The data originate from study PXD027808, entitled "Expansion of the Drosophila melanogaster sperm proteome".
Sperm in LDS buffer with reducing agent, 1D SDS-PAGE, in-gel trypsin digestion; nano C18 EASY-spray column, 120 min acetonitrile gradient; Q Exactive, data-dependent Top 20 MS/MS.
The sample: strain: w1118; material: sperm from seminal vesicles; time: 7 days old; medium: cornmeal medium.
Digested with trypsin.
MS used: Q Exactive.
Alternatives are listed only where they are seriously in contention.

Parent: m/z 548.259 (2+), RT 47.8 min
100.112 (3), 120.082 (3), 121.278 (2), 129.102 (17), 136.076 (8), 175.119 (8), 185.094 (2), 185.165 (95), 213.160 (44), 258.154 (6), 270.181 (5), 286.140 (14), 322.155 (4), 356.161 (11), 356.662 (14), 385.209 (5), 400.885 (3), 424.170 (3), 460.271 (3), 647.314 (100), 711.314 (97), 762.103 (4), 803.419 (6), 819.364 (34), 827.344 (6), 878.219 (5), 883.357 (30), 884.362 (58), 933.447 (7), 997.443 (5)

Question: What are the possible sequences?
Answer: VLGDPYEM[Oxidation]R [99%]

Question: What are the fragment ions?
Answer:
mz,ion
136.076,Y immonium
175.119,y1
185.165,a2
213.160,b2
258.154,y2-CH4SO
270.181,b3
286.140,internal LGD
322.155,y2
356.161,y5(2+)
385.209,b4
647.314,y5-CH4SO
711.314,y5
819.364,y7-CH4SO
883.357,y7

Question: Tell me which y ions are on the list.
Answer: y1, y2, y5 and y7.

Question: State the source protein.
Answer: Dynein heavy chain at 16F (Dhc16F, Q9VWZ3), residues 2976 to 2984.

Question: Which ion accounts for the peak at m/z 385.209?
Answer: m/z 385.209 is labelled b4, which refers to the first 4 residues (VLGD), charge 1+.

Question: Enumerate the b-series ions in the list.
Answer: b2, b3 and b4.